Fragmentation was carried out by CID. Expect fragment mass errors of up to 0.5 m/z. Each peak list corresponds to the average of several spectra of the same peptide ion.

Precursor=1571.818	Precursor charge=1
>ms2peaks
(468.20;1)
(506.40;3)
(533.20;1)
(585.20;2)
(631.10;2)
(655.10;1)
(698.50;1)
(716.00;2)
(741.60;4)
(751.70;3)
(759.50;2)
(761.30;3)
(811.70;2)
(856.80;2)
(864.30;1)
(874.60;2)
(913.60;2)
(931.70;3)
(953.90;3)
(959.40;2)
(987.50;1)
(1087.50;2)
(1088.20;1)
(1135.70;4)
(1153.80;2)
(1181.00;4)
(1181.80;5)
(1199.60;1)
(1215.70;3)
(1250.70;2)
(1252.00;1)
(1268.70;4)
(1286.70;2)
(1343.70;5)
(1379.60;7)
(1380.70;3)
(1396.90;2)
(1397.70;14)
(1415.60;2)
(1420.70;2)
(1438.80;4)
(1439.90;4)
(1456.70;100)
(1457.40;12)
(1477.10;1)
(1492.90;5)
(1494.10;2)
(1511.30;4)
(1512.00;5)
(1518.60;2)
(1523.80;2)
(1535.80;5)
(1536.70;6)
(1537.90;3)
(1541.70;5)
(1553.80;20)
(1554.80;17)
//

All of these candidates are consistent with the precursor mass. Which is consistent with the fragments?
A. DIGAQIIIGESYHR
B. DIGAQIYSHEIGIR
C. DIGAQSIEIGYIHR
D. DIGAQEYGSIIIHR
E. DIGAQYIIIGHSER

E. Matches among the b and y ions: 6 for A, 8 for B, 6 for C, 6 for D and 14 for E.

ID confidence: high
Annotation:
* 1286.70 = y11
* 1343.70 = y12 +G
* 1456.70 = y13 +I
* 1397.70 = b13
* 1250.70 = b12-H2O
* 1553.80 = precursor-H2O